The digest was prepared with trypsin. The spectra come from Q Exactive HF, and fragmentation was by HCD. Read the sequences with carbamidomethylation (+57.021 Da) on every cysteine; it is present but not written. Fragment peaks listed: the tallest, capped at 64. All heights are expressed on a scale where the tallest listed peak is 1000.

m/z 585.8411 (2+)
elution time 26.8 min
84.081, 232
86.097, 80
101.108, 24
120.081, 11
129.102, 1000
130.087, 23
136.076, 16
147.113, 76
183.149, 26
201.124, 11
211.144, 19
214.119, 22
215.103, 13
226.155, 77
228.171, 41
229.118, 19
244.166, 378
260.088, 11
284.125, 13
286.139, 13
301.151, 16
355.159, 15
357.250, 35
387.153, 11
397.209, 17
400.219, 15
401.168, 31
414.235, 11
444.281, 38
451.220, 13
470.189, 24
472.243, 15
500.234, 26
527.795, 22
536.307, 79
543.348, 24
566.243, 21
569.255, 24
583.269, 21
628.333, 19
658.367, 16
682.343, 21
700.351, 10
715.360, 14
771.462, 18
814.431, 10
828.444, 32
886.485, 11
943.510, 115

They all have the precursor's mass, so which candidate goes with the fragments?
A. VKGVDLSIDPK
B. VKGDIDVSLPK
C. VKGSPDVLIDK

Candidate B: VKGDIDVSLPK. In terms of matched b and y ions, the counts are 6 for A, 13 for B and 5 for C.

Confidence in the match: firm, 99%
Peak assignments: 84.081: imm. K-NH3, 86.097: imm. L/I, 101.108: imm. K, 129.102: y1-H2O+, 130.087: y1-NH3+, 147.113: y1+, 211.144: b2-NH3+, 226.155: y2-H2O+, 228.171: b2+, 244.166: y2+, 286.139: internal GDI, 301.151: internal KGD, 357.250: y3+, 400.219: b4+, 401.168: internal GDID, 414.235: internal KGDI, 444.281: y4+, 527.795: y10-NH3++, 536.307: y10++, 543.348: y5+, 628.333: b6+, 771.462: y7+, 814.431: b8+, 886.485: y8+, 943.510: y9+